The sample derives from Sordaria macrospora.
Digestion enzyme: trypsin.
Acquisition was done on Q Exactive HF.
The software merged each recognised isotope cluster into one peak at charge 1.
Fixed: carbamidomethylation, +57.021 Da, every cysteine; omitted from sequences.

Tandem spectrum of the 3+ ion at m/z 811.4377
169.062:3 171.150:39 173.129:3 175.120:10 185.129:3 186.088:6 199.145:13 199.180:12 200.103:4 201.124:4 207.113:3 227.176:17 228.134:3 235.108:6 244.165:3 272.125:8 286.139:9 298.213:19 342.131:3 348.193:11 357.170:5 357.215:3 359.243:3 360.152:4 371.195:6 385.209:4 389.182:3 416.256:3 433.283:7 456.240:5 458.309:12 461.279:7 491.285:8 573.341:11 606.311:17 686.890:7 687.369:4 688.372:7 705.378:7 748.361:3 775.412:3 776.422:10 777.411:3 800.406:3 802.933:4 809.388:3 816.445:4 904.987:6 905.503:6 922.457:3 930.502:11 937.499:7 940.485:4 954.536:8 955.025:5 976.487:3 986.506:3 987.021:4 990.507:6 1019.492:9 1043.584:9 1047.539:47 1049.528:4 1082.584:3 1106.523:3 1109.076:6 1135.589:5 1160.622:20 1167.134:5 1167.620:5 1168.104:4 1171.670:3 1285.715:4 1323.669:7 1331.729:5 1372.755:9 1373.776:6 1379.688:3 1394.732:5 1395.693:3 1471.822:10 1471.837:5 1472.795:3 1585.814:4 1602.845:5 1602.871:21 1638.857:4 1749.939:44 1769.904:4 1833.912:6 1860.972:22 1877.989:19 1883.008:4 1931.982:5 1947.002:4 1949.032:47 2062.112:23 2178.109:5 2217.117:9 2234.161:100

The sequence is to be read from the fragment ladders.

The precursor has m/z 811.4377 and charge 3+, which gives a neutral mass of 2431.291 Da.

y series | from C-terminus | start H2O + H+ (19.018):
y1 175.120: +156.102 = R
y3 359.243: +184.123 = a gap that may be A + L/I (this step gives no order)
y4 458.309: +99.066 = V
y5 573.341: +115.032 = D
y6 688.372: +115.031 = D
y8 930.502: +242.130 = a gap that may be E + L/I, or K + N (this step gives no order)
y9 1043.584: +113.082 = L/I
y10 1171.670: +128.086 = K
y11 1285.715: +114.045 = N
y12 1372.755: +87.040 = S
y13 1471.822: +99.067 = V
y14 1602.871: +131.049 = M
y15 1749.939: +147.068 = F
y16 1877.989: +128.050 = Q
y17 1949.032: +71.043 = A
y18 2062.112: +113.080 = L/I
y20 2234.161: +172.049 = a gap that may be D + G (this step gives no order)
Delta mass, final y ion to intact peptide (MH+): 198.14 = tentatively V + V

b ladder, starting at 1.007 for a proton, read from the N-terminus:
b2 199.145: +198.138 = tentatively V + V
b4 371.195: +172.050 = a gap that may be D + G (this step gives no order)

These steps get as far as <198.138><172.050>LAQFMVSNKL<242.130>DDV<184.123>R, leaving the gaps open. L is written for L/I.

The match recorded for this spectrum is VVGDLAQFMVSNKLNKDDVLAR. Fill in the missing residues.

198.138 = VV (calculated 198.137)
172.050 = GD (calculated 172.048)
242.130 = NK (calculated 242.138)
184.123 = LA (calculated 184.121)
Calculated mass 2431.289 Da; observed 2431.291 Da.

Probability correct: 99%
Ions assigned: 171.150 [a2], 175.120 [y1], 185.129 [internal LA], 199.145 [b2], 200.103 [internal AQ], 228.134 [internal LN], 272.125 [internal VGD], 286.139 [internal GDL], 359.243 [y3], 371.195 [b4], 385.209 [internal VGDL], 458.309 [y4], 573.341 [y5], 686.890 [y12(2+)], 688.372 [y6], 800.406 [b15-NH3(2+)], 816.445 [y7], 930.502 [y8], 1043.584 [y9], 1109.076 [y20-NH3(2+)], 1167.134 [y21(2+)], 1171.670 [y10], 1285.715 [y11], 1372.755 [y12], 1471.822 [y13], 1585.814 [y14-NH3], 1602.871 [y14], 1749.939 [y15], 1860.972 [y16-NH3], 1877.989 [y16], 1931.982 [y17-NH3], 1949.032 [y17], 2062.112 [y18], 2217.117 [y20-NH3], 2234.161 [y20]